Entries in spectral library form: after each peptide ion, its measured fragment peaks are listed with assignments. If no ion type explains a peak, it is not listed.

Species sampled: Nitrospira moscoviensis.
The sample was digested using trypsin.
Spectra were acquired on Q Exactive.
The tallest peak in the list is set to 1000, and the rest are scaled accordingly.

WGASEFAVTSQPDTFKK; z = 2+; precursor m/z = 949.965
159.090; 538 = W immonium
216.098; 236 = int SQ
244.106; 530 = b2
275.207; 231 = y2
315.143; 505 = b3
523.321; 244 = y4
735.397; 1000 = y6
1051.533; 858 = y9
1150.598; 662 = y10
1221.645; 643 = y11
1368.702; 586 = y12
Estimated probability: 0.99